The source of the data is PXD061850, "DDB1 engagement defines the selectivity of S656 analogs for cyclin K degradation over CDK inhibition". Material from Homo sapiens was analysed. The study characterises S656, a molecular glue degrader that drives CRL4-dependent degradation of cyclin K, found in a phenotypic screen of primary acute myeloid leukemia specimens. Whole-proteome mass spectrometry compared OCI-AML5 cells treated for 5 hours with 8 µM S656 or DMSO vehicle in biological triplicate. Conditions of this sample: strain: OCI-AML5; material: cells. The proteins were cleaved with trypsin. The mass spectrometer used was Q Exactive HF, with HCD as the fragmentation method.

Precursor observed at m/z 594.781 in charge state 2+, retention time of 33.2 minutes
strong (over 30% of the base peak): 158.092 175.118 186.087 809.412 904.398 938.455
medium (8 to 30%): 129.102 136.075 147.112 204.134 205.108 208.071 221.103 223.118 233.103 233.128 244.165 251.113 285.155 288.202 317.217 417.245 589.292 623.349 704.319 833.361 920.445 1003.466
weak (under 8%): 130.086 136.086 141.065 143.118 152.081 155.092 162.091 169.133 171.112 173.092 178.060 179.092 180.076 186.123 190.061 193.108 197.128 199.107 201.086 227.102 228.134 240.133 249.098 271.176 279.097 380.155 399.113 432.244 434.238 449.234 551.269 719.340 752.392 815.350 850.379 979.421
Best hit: [+57.0215]-GAVAEDGDELR, 70%
Measured neutral mass: 1187.547 Da
Matched peaks: 143.118 int AV-28, 158.092 a2, 171.112 int AV, 173.092 int AE-28, 175.118 y1, 186.087 b2, 201.086 int AE, 271.176 y2-17, 285.155 b3, 288.202 y2, 417.245 y3, 589.292 y5, 704.319 y6, 815.350 y7-18, 833.361 y7, 904.398 y8, 1003.466 y9